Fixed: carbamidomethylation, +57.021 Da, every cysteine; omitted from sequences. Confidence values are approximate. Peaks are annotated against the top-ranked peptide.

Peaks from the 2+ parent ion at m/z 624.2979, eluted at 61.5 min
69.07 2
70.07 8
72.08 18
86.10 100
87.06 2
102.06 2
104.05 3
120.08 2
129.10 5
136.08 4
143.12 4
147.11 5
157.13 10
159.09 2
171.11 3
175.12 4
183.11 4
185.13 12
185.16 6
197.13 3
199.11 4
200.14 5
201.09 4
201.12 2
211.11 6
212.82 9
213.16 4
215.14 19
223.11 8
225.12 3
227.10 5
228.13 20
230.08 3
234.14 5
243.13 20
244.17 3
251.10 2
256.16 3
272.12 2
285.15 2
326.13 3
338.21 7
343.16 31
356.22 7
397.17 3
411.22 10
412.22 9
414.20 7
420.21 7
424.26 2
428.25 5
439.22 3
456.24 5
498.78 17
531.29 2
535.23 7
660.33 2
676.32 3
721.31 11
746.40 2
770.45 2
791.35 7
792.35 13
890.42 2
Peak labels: 86.10 [immonium L/I], 87.06 [immonium N], 102.06 [immonium E], 129.10 [y1-H2O], 147.11 [y1], 157.13 [int. LA-CO], 159.09 [immonium W], 185.13 [int. LA], 200.14 [a2], 211.11 [b2-NH3], 228.13 [b2], 230.08 [int. ND], 234.14 [y2], 326.13 [b3-NH3], 343.16 [b3], 414.20 [int. NDLA], 420.21 [y4], 428.25 [a4], 439.22 [b4-NH3], 456.24 [b4], 535.23 [y5], 721.31 [y6], 792.35 [y7]
Peptide matches:
* INDLAWDGESK, probability 0.99
Mods: none
Monoisotopic mass: 1246.5830 Da
Explained intensity: 55%
Bond coverage: 8 of 10
From protein: WD-repeat protein (CNAG_01547, J9VTG9)
Residues: 105-115
Neutral mass: 1246.581 Da

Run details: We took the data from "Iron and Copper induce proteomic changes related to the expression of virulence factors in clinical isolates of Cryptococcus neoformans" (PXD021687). The material is from Cryptococcus neoformans VNI. Sample conditions: strain: clinical isolate 2807 (VNI); material: cytoplasmic protein extract of yeast cells; medium: minimal medium. Enzyme used for proteolysis: trypsin. The instrument used was Q Exactive HF.